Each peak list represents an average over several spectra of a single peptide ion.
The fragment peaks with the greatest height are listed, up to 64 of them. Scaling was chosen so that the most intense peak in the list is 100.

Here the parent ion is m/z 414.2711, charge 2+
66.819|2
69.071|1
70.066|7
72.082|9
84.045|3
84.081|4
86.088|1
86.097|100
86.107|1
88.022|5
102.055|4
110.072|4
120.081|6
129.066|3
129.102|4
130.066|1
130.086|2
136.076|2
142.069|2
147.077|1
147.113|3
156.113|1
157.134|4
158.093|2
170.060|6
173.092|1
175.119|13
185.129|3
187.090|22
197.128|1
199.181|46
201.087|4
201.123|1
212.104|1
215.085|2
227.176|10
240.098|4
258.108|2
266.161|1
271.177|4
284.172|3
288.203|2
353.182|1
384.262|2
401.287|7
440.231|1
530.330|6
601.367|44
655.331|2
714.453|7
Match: LIAELLR [very high]
Formula: C38H70N10O10
Monoisotopic mass: 826.5276 Da
Share of listed intensity explained: 71%
Bond coverage: 6 of 6
Protein: Gamma-glutamylputrescine oxidoreductase (puuB, P37906)
Protein's organism: Escherichia coli
Peak annotations:
| m/z | ion |
|---|---|
| 84.045 | imm. E-H2O |
| 86.097 | imm. L/I |
| 102.055 | imm. E |
| 157.134 | int. IA-CO |
| 158.093 | y1-NH3 |
| 173.092 | int. AE-CO |
| 175.119 | y1 |
| 185.129 | int. IA |
| 199.181 | a2 |
| 201.087 | int. AE |
| 227.176 | b2 |
| 271.177 | y2-NH3 |
| 288.203 | y2 |
| 384.262 | y3-NH3 |
| 401.287 | y3 |
| 530.330 | y4 |
| 601.367 | y5 |
| 714.453 | y6 |

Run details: Sampled organism(s): Escherichia coli. For these spectra the fragmentation method was HCD.